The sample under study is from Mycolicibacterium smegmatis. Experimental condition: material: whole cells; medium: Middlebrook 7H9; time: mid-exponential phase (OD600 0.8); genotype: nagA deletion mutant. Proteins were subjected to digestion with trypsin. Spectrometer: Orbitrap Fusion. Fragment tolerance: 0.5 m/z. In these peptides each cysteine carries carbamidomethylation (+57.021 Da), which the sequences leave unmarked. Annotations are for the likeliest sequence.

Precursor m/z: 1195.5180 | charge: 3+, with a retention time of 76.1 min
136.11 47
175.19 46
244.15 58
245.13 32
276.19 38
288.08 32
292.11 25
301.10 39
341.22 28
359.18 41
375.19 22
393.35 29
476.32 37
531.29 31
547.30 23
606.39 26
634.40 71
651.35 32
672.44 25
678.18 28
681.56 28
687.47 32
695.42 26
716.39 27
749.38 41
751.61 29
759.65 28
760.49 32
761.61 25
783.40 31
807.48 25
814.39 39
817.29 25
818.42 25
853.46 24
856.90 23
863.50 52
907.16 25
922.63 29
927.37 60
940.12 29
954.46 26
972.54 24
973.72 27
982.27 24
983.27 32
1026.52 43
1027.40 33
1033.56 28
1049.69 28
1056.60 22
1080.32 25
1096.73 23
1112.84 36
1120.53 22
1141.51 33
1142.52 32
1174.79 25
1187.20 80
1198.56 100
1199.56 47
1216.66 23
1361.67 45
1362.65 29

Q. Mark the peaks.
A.
- 175.19: y1+
- 276.19: y2+
- 476.32: y4+
- 547.30: y5+
- 634.40: y6+
- 749.38: y7+
- 863.50: y8+
- 1026.52: y9+
- 1141.51: y10+
- 1198.56: y11+
- 1361.67: y12+
- 681.56: y12++
- 1216.66: y21++
- 244.15: b2+
- 301.10: b3+
- 927.37: b9+
- 1112.84: b20++
- 922.63: b17-H2O++
- 375.19: y3+ or y7++
- 136.11: Imm-Y
- 1027.40: y9+ M+1
- 1199.56: y11+ M+1
- 1362.65: y12+ M+1

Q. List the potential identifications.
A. NEGVDSTHSPEFAM(ox)LETYQAYGDYNDSATVTR, probability 99%

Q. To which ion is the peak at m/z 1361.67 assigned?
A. m/z 1361.67: y12+, the last 12 residues (YGDYNDSATVTR), charge 1+.

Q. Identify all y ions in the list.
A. y1, y2, y4, y5, y6, y7, y8, y9, y10, y11, y12 and y21.

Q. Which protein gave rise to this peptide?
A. Lysine--tRNA ligase (lysS1, I7FU37), residues 275 to 306; it is shared, with other genes numbering 1.